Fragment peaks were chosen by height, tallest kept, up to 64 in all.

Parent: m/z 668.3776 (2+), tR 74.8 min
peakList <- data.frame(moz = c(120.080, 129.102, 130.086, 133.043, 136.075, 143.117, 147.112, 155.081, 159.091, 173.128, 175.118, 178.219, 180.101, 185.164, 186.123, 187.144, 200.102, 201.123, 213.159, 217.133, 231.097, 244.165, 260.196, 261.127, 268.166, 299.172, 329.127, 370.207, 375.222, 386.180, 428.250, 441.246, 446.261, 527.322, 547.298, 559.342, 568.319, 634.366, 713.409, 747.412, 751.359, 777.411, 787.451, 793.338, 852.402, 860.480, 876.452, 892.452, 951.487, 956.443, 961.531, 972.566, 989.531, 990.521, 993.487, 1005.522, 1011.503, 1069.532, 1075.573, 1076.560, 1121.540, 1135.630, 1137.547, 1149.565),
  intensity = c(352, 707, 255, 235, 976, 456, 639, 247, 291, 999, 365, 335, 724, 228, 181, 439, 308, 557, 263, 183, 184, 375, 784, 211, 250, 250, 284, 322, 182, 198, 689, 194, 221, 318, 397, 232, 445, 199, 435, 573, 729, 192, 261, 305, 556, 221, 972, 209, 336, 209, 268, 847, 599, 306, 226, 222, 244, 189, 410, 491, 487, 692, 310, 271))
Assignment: SLYGKDLIADLK (secure, 99%)
Theoretical neutral mass: 1334.7446 Da; Mass error: -2.9 ppm; Explained intensity: 38%; Cleavages seen: 8 of 11; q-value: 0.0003; From protein: Annexin A6 (ANXA6, P08133); Precursor neutral mass: 1334.741 Da; Stretches of unproven order: S1-L2, G4-K5, D6-L7
Annotated peaks:
| m/z | ion |
|---|---|
| 147.112 | y1 |
| 260.196 | y2 |
| 375.222 | y3 |
| 446.261 | y4 |
| 559.342 | y5 |
| 787.451 | y7 |
| 972.566 | y9 |
| 1135.630 | y10 |
| 568.319 | y10++ |
| 201.123 | b2 |
| 777.411 | b7 |
| 961.531 | b9 |
| 1076.560 | b10 |
| 129.102 | y1-H2O |
| 130.086 | y1-NH3 |
| 428.250 | y4-H2O |
| 173.128 | a2 |
| 136.075 | immonium Y |
Likely interfering peptide: QAWVTPFTSGDK [z=2] - b2 200.102, b3 386.180, y7 751.359, y8 852.402, y10 1137.547

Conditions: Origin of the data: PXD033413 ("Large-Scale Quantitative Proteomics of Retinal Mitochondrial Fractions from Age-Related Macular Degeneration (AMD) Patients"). The sample analysed here came from Homo sapiens. Sample details: material: retinal pigment epithelium, organelle-enriched fraction; clinical group: early AMD (Minnesota Grading System stage 2). Digestion: trypsin. Mass spectrometer: Orbitrap Fusion Lumos.